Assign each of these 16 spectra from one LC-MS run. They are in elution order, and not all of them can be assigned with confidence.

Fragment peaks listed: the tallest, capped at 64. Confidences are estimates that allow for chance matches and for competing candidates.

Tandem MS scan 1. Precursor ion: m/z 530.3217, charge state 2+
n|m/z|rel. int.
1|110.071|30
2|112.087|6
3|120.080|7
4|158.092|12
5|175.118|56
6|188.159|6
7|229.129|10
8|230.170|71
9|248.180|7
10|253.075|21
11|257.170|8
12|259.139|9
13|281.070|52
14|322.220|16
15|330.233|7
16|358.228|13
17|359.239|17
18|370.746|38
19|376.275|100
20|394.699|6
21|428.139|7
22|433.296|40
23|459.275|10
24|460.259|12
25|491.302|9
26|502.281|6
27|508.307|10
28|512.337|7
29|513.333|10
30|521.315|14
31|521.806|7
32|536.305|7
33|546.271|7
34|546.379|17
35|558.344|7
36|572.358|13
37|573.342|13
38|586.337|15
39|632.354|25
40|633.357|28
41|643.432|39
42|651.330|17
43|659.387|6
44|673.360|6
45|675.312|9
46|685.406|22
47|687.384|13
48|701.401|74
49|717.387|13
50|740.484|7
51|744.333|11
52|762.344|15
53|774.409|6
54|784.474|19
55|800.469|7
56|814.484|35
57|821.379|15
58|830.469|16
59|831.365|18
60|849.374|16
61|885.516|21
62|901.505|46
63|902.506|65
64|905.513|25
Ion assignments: 175.118 is y(1) | 359.239 is y(3) | 358.228 is b(1) | 459.275 is b(2) | 572.358 is b(3) | 701.401 is b(4) | 814.484 is b(5) | 885.516 is b(6) | 158.092 is y(1)-NH3 | 229.129 is y(2)-NH3 | 330.233 is a(1) | 521.315 is parent-H2O²⁺ | 521.806 is parent-NH3²⁺ | 112.087 is R-NH3 immonium | 230.170 is intact tag
Peptide candidates:
* (+229.16)-QTLELAR [good]

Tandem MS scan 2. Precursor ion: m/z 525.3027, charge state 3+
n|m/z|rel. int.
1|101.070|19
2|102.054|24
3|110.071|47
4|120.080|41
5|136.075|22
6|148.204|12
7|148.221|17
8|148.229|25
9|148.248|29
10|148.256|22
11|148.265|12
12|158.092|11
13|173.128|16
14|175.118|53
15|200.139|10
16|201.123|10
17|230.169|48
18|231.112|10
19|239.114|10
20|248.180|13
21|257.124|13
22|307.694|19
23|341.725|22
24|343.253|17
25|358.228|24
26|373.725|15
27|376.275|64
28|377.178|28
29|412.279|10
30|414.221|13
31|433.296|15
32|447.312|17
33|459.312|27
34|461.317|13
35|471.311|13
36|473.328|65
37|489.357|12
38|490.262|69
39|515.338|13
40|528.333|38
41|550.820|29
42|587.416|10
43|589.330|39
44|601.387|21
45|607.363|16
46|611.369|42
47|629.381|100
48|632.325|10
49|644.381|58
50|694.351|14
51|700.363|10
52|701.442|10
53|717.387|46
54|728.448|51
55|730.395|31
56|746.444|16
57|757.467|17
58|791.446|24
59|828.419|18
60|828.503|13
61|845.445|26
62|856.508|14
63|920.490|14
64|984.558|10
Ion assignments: 175.118 is y(1) | 377.178 is y(3) | 490.262 is y(4) | 589.330 is y(5) | 717.387 is y(6) | 845.445 is y(7) | 358.228 is b(1) | 471.311 is b(2) | 528.333 is b(3) | 629.381 is b(4) | 728.448 is b(5) | 856.508 is b(6) | 984.558 is b(7) | 158.092 is y(1)-NH3 | 700.363 is y(6)-NH3 | 828.419 is y(7)-NH3 | 414.221 is y(7)-H2O²⁺ | 611.369 is b(4)-H2O | 601.387 is a(4) | 828.503 is a(6) | 101.070 is Q immonium | 230.169 is intact tag
Peptide candidates:
* (+229.16)-QLGTVQQVISDR selected as M+1 [firm]

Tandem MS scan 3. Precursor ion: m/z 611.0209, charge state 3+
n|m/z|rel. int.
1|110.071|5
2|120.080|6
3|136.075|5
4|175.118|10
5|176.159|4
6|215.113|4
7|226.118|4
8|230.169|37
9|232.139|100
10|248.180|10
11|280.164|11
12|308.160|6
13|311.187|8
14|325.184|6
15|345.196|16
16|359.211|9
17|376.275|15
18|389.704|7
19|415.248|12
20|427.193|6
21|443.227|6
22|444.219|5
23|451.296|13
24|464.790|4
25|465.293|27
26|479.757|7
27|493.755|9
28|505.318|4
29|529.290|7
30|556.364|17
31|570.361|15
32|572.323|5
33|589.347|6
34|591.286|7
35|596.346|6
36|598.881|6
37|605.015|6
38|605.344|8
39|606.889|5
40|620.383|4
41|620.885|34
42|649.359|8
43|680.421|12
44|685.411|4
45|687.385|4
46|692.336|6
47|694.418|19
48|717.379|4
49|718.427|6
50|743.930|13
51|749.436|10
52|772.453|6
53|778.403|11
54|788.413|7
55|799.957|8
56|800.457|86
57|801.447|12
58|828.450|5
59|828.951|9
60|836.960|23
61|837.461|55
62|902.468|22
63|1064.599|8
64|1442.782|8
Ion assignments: 175.118 is y(1) | 232.139 is y(2) | 687.385 is y(6) | 800.457 is y(7) | 743.930 is y(11)²⁺ | 415.248 is b(2) | 572.323 is b(6)²⁺ | 799.957 is b(10)²⁺ | 828.450 is b(11)²⁺ | 215.113 is y(2)-NH3 | 605.015 is parent-NH3³⁺ | 230.169 is intact tag | 605.344 is parent-NH3³⁺+i | 801.447 is y(7)+i | 828.951 is b(11)²⁺+i
Peptide candidates:
* (+229.16)-NAK(+229.16)EEIDVLQGR selected as M+1 [good]
* (+229.16)-ELNK(+229.16)PISFPDGR [speculative]

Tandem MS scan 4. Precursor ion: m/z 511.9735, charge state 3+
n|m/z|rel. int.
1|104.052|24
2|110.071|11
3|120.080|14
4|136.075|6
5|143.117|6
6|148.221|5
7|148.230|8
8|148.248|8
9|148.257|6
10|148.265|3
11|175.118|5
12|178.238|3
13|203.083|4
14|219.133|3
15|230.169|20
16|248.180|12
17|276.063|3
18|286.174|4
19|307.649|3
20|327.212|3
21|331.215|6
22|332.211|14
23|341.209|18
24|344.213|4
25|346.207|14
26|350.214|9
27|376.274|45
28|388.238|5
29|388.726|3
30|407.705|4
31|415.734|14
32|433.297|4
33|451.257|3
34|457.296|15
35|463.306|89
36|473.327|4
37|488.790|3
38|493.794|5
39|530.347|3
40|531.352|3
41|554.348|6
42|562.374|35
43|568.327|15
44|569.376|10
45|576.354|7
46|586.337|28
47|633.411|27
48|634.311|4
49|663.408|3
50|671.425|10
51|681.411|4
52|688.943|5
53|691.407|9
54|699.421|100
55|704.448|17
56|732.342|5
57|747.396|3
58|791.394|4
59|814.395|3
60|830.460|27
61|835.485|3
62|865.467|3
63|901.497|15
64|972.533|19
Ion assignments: 376.274 is y(1) | 463.306 is y(2) | 562.374 is y(3) | 633.411 is y(4) | 704.448 is y(5) | 835.485 is y(6) | 331.215 is b(1) | 388.238 is b(2) | 586.337 is b(4) | 699.421 is b(5) | 830.460 is b(6) | 901.497 is b(7) | 972.533 is b(8) | 344.213 is y(5)-NH3²⁺ | 568.327 is b(4)-H2O | 681.411 is b(5)-H2O | 457.296 is a(3) | 671.425 is a(5) | 203.083 is internal-MA | 104.052 is M immonium | 230.169 is intact tag
Peptide candidates:
* (+229.16)-TGPTLMAAVSK(+229.16) [firm]

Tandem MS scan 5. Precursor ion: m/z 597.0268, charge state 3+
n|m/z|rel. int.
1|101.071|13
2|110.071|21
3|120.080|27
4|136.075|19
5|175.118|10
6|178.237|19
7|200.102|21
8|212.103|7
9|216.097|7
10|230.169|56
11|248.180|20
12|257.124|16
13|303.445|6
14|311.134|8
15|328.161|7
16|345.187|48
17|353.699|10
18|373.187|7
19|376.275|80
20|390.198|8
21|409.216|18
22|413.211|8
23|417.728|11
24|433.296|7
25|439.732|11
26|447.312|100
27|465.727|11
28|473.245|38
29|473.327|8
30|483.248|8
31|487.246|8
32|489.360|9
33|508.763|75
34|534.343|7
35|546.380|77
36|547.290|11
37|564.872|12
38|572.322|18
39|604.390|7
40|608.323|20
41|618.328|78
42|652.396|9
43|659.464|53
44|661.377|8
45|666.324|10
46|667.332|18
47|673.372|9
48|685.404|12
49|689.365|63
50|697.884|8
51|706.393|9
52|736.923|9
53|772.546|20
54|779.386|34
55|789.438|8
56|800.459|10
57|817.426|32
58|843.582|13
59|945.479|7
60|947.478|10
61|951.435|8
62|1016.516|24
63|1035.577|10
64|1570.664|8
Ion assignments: 376.275 is y(1) | 447.312 is y(2) | 546.380 is y(3) | 659.464 is y(4) | 772.546 is y(5) | 843.582 is y(6) | 547.290 is b(3) | 618.328 is b(4) | 689.365 is b(5) | 817.426 is b(6) | 945.479 is b(7) | 1016.516 is b(8) | 661.377 is a(5) | 789.438 is a(6) | 200.102 is internal-AQ | 257.124 is internal-QQ | 328.161 is internal-AQQ | 101.071 is Q immonium | 230.169 is intact tag
Peptide candidates:
* (+229.16)-DTTAAQQALLVAK(+229.16) selected as M+1 [firm]

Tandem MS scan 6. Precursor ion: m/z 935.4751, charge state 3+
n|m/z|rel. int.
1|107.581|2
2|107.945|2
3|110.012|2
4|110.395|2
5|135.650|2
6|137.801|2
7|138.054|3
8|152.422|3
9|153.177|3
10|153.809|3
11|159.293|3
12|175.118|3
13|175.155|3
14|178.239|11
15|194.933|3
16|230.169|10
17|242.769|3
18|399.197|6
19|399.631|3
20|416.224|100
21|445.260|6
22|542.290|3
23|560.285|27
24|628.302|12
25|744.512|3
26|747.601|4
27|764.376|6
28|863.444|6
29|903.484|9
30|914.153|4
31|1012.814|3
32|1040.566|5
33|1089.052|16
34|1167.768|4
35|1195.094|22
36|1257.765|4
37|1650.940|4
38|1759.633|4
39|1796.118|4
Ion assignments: 175.118 is y(1) | 416.224 is y(4) | 628.302 is y(6) | 445.260 is b(2) | 560.285 is b(3) | 764.376 is b(5) | 863.444 is b(6) | 1089.052 is b(15)²⁺ | 1195.094 is b(17)²⁺ | 399.197 is y(4)-NH3 | 230.169 is intact tag
Peptide candidates:
* (+229.16)-TNN(+0.98)GFVQNEDILEK(+229.16)DPDPGSR [good]

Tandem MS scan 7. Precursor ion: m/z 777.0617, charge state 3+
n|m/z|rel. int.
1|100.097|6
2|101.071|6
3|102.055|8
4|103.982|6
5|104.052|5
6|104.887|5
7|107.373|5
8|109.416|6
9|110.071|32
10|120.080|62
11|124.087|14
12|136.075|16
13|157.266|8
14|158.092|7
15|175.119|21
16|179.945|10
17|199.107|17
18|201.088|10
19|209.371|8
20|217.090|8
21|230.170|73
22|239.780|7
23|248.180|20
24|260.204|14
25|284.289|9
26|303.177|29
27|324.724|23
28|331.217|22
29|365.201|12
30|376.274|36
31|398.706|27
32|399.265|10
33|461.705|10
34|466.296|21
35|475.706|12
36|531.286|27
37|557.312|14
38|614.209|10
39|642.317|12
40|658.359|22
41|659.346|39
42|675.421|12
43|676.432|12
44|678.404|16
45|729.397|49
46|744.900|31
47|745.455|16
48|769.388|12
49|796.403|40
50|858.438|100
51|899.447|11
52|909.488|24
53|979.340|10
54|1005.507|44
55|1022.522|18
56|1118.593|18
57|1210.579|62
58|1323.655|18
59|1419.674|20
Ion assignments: 175.119 is y(1) | 303.177 is y(2) | 531.286 is y(4) | 659.346 is y(5) | 796.403 is y(6) | 398.706 is y(6)²⁺ | 909.488 is y(7) | 1210.579 is y(10) | 1323.655 is y(11) | 331.217 is b(1) | 557.312 is b(3) | 658.359 is b(4) | 729.397 is b(5) | 858.438 is b(6) | 1005.507 is b(7) | 1118.593 is b(8) | 1419.674 is b(11) | 899.447 is b(14)²⁺ | 158.092 is y(1)-NH3 | 642.317 is y(5)-NH3 | 201.088 is internal-AE | 101.071 is Q immonium | 102.055 is E immonium | 110.071 is H immonium | 120.080 is F immonium | 230.170 is intact tag
Peptide candidates:
* (+229.16)-TPETAEFLGEDLHQVEQR selected as M+1 [firm]

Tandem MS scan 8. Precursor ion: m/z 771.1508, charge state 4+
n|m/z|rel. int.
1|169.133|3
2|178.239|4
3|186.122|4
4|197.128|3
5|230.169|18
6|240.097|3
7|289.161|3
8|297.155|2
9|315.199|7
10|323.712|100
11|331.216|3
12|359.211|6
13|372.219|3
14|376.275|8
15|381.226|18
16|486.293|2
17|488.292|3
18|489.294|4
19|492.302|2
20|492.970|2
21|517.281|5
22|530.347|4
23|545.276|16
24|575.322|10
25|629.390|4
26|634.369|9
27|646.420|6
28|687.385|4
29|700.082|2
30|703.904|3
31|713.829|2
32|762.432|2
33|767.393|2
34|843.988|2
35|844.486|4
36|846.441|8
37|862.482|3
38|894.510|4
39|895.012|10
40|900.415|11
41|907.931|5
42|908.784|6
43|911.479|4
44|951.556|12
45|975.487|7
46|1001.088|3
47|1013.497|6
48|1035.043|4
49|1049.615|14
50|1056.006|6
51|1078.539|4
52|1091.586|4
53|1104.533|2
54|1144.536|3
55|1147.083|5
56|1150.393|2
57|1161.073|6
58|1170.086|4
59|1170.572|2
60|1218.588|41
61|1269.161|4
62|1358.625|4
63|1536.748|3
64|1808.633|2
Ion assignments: 376.275 is y(1) | 646.420 is y(3) | 323.712 is y(3)²⁺ | 381.226 is y(4)²⁺ | 486.293 is y(6)²⁺ | 634.369 is y(9)²⁺ | 862.482 is y(12)²⁺ | 575.322 is y(12)³⁺ | 1035.043 is y(15)²⁺ | 1091.586 is y(16)²⁺ | 1269.161 is y(19)²⁺ | 846.441 is y(19)³⁺ | 359.211 is b(1) | 545.276 is b(3) | 900.415 is b(6) | 1013.497 is b(7) | 1144.536 is b(8) | 1358.625 is b(10) | 907.931 is b(13)²⁺ | 1056.006 is b(16)²⁺ | 1104.533 is b(17)²⁺ | 1161.073 is b(18)²⁺ | 1218.588 is b(19)²⁺ | 629.390 is y(3)-NH3 | 315.199 is y(3)-NH3²⁺ | 703.904 is y(10)-NH3²⁺ | 911.479 is y(13)-NH3²⁺ | 331.216 is a(1) | 517.281 is a(3) | 297.155 is internal-PAQ | 230.169 is intact tag
Peptide candidates:
* (+229.16)-EGEPEELMVDNWRPAQPLN(+0.98)NRK(+229.16) [fair]

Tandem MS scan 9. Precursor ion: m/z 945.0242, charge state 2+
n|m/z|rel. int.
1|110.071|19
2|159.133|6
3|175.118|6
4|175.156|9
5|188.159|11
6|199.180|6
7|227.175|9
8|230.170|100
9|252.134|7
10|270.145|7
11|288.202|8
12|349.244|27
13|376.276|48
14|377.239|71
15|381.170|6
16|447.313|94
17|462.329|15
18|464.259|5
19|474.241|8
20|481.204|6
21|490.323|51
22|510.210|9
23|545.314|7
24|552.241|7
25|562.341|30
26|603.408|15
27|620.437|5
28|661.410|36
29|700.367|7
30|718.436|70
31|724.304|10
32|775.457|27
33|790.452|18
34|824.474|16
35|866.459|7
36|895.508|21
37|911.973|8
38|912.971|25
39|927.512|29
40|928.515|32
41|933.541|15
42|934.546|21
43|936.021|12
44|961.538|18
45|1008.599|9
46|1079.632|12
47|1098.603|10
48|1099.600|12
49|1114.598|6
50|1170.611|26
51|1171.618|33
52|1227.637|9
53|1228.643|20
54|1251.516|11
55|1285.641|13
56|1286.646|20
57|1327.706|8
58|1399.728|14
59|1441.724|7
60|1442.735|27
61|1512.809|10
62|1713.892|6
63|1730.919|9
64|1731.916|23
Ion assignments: 376.276 is y(1) | 447.313 is y(2) | 562.341 is y(3) | 661.410 is y(4) | 790.452 is y(5) | 927.512 is y(6) | 464.259 is y(6)²⁺ | 1170.611 is y(8) | 1285.641 is y(9) | 377.239 is b(1) | 490.323 is b(2) | 603.408 is b(3) | 718.436 is b(4) | 775.457 is b(5) | 961.538 is b(6) | 1098.603 is b(7) | 1227.637 is b(8) | 1441.724 is b(10) | 545.314 is y(3)-NH3 | 349.244 is a(1) | 462.329 is a(2) | 933.541 is a(6) | 199.180 is internal-II-CO | 227.175 is internal-II | 381.170 is internal-GWH | 481.204 is internal-HEVD | 510.210 is internal-GWHE | 110.071 is H immonium | 230.170 is intact tag | 928.515 is y(6)+i | 934.546 is a(6)+i | 1099.600 is b(7)+i | 1171.618 is y(8)+i | 1228.643 is b(8)+i | 1286.646 is y(9)+i | 1442.735 is b(10)+i
Peptide candidates:
* (+229.16)-FIIDGWHEVDAK(+229.16) selected as M+1 [firm]

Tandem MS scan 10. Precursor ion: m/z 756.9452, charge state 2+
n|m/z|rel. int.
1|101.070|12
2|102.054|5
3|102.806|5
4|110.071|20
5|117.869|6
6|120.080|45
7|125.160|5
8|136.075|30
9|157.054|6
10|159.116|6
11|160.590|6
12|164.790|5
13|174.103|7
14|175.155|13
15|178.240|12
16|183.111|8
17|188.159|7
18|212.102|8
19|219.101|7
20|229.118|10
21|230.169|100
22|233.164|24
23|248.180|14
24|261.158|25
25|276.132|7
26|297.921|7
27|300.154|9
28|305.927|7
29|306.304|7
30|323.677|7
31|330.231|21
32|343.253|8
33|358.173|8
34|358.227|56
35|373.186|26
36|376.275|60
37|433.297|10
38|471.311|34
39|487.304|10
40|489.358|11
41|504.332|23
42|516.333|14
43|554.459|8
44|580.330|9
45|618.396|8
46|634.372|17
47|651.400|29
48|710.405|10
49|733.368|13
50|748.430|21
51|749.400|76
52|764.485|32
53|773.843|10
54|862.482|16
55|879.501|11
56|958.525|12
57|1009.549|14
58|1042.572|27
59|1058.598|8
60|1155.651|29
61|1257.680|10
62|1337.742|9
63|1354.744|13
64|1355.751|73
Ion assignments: 376.275 is y(1) | 504.332 is y(2) | 651.400 is y(3) | 764.485 is y(4) | 1042.572 is y(6) | 1155.651 is y(7) | 358.227 is b(1) | 471.311 is b(2) | 634.372 is b(3) | 749.400 is b(4) | 862.482 is b(5) | 1009.549 is b(6) | 487.304 is y(2)-NH3 | 330.231 is a(1) | 748.430 is parent-NH3²⁺ | 229.118 is internal-DI | 233.164 is internal-IF-CO | 261.158 is internal-IF | 276.132 is internal-FQ | 101.070 is Q immonium | 120.080 is F immonium | 136.075 is Y immonium | 230.169 is intact tag
Peptide candidates:
* (+229.16)-QIYDIFQK(+229.16) [firm]

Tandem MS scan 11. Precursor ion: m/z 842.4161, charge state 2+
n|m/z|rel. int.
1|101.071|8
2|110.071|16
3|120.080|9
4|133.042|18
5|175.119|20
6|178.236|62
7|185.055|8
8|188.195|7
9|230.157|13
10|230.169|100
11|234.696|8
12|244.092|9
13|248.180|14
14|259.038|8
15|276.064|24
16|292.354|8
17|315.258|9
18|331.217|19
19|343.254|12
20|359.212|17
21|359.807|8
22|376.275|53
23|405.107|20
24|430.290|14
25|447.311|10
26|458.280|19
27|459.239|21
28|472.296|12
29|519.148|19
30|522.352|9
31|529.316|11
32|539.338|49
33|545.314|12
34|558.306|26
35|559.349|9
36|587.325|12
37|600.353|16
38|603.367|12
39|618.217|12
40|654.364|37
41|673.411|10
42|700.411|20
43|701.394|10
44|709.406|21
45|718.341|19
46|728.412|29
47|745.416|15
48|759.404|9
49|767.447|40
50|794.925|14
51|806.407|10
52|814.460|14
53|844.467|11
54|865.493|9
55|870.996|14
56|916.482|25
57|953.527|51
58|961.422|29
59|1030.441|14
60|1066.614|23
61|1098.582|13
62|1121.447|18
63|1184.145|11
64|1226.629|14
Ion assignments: 376.275 is y(1) | 539.338 is y(2) | 654.364 is y(3) | 767.447 is y(4) | 953.527 is y(5) | 1066.614 is y(6) | 276.064 is b(2) | 405.107 is b(3) | 519.148 is b(4) | 618.217 is b(5) | 133.042 is a(1) | 230.169 is intact tag
Peptide candidates:
* C(+57.02)DENVLWLDYK(+229.16) [firm]

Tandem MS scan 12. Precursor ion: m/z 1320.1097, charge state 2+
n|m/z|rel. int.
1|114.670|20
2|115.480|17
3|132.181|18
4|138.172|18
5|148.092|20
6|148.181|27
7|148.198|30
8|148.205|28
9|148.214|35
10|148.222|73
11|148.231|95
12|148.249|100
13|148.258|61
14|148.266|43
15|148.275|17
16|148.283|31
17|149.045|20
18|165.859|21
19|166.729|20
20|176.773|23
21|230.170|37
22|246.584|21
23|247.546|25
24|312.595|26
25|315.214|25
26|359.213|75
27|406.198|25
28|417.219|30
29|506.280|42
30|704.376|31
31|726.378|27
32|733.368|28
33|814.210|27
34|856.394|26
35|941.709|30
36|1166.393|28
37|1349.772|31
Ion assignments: 417.219 is y(4) | 856.394 is y(7) | 359.213 is b(1) | 506.280 is b(2) | 704.376 is b(4) | 230.170 is intact tag
Peptide candidates:
* (+229.16)-EFPTVLGNTMC(+57.02)TSDFYEGQGR selected as M+1 [good]

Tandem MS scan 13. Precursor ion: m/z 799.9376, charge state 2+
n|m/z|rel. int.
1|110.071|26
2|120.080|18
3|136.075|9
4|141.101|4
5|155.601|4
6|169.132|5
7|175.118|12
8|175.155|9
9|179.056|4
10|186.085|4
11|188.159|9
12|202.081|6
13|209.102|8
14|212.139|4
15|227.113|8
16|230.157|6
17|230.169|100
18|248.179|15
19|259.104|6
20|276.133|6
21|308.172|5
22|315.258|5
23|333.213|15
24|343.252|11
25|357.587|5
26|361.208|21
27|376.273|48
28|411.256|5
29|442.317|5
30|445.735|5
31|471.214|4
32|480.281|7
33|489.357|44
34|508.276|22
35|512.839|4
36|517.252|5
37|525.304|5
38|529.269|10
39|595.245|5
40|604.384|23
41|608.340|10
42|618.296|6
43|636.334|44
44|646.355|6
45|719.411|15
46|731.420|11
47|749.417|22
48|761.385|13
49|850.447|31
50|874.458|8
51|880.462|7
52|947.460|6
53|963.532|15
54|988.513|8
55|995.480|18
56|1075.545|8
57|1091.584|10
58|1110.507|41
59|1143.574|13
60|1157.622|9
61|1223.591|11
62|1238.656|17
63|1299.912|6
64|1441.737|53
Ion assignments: 376.273 is y(1) | 489.357 is y(2) | 604.384 is y(3) | 719.411 is y(4) | 850.447 is y(5) | 963.532 is y(6) | 1091.584 is y(7) | 1238.656 is y(8) | 361.208 is b(1) | 508.276 is b(2) | 636.334 is b(3) | 749.417 is b(4) | 880.462 is b(5) | 995.480 is b(6) | 1110.507 is b(7) | 1223.591 is b(8) | 333.213 is a(1) | 480.281 is a(2) | 608.340 is a(3) | 276.133 is internal-FQ | 120.080 is F immonium | 230.169 is intact tag
Peptide candidates:
* (+229.16)-MFQIMDDIK(+229.16) [firm]

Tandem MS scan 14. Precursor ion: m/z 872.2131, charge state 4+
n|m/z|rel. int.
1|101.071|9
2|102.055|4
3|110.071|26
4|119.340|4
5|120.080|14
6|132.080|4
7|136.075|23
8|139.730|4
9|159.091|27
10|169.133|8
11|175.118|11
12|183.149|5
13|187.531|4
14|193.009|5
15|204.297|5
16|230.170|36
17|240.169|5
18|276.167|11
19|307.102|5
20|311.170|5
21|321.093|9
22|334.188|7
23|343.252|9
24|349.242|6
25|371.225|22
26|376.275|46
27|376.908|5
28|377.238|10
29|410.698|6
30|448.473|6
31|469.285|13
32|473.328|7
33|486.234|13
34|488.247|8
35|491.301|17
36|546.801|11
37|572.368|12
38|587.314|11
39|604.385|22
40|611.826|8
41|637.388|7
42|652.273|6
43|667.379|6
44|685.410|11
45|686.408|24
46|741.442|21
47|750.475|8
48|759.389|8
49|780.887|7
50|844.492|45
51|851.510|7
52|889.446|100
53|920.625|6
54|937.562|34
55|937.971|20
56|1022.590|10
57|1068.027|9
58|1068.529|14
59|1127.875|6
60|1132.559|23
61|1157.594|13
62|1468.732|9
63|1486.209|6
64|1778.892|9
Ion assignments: 376.275 is y(1) | 491.301 is y(2) | 604.385 is y(3) | 741.442 is y(4) | 371.225 is y(4)²⁺ | 937.562 is y(6) | 469.285 is y(6)²⁺ | 377.238 is b(1) | 637.388 is b(3) | 750.475 is b(4) | 889.446 is b(13)²⁺ | 937.971 is b(14)²⁺ | 1068.027 is b(16)²⁺ | 667.379 is y(9)-NH3²⁺ | 349.242 is a(1) | 334.188 is internal-PVH | 486.234 is internal-PPYQ | 101.071 is Q immonium | 110.071 is H immonium | 120.080 is F immonium | 136.075 is Y immonium | 159.091 is W immonium | 230.170 is intact tag | 1068.529 is b(16)²⁺+i
Peptide candidates:
* (+229.16)-FFIIAC(+57.02)DRPQQGDPPYQWVPVHLDK(+229.16) selected as M+1 [firm]

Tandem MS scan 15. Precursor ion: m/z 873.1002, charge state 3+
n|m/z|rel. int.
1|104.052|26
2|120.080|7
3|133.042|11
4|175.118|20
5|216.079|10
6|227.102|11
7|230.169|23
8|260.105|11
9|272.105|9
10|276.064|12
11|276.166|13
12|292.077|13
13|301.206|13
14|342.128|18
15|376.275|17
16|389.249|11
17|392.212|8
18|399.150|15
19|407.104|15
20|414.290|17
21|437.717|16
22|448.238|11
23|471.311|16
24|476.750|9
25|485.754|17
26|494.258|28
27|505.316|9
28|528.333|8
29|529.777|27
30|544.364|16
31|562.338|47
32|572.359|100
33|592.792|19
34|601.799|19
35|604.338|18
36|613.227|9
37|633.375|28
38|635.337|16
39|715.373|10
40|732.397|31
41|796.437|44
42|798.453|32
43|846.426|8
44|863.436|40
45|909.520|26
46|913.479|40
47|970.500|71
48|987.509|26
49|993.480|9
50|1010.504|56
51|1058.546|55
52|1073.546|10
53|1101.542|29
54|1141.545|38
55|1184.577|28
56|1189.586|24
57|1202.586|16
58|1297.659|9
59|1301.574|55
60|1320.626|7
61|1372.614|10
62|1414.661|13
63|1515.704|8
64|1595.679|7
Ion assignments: 376.275 is y(1) | 505.316 is y(2) | 562.338 is y(3) | 633.375 is y(4) | 796.437 is y(5) | 909.520 is y(6) | 1297.659 is y(9) | 301.206 is b(1) | 414.290 is b(2) | 471.311 is b(3) | 528.333 is b(4) | 987.509 is b(8) | 1058.546 is b(9) | 1189.586 is b(10) | 1320.626 is b(11) | 1595.679 is b(13) | 863.436 is y(13)-H2O²⁺ | 407.104 is internal-MC(+57.02)D | 104.052 is M immonium | 133.042 is C(cam) immonium | 230.169 is intact tag
Peptide candidates:
* (+229.16)-ALGGGC(+57.02)ELAMMC(+57.02)DIIYAGEK(+229.16) [firm]

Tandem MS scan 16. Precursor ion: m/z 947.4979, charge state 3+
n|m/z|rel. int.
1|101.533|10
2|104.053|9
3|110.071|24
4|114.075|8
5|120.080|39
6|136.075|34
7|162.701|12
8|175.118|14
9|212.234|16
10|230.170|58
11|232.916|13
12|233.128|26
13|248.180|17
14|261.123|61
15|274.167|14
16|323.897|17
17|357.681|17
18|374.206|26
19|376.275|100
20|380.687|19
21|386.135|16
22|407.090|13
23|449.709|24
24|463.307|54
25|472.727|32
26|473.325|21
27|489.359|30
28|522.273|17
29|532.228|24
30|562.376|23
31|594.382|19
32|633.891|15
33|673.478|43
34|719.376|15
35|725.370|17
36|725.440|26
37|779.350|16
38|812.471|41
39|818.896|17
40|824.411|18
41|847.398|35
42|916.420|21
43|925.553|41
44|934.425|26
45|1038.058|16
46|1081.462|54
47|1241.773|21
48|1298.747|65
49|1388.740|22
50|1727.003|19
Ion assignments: 376.275 is y(1) | 463.307 is y(2) | 562.376 is y(3) | 725.440 is y(4) | 812.471 is y(5) | 925.553 is y(6) | 1298.747 is y(9) | 847.398 is b(6) | 934.425 is b(7) | 1081.462 is b(8) | 916.420 is b(7)-H2O | 233.128 is internal-M(+15.99)I-CO | 261.123 is internal-M(+15.99)I | 374.206 is internal-IPY | 104.053 is M immonium | 120.080 is F immonium | 136.075 is Y immonium | 230.170 is intact tag
Peptide candidates:
* (+229.16)-QEGDTSSM(+15.99)IFSIPYIISYVSK(+229.16) selected as M+1 [firm]

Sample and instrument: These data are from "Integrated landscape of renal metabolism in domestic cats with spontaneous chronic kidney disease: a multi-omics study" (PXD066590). Taxon: Felis catus. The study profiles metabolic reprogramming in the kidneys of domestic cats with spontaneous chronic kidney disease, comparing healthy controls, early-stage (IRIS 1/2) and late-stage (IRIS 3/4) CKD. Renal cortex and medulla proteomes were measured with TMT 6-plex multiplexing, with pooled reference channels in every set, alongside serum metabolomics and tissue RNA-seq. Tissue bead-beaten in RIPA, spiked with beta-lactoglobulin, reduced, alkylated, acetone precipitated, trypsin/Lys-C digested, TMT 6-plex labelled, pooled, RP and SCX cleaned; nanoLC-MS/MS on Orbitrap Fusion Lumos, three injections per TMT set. The sample: material: kidney cortex. Enzyme: trypsin. The spectra were recorded on Orbitrap Fusion Lumos.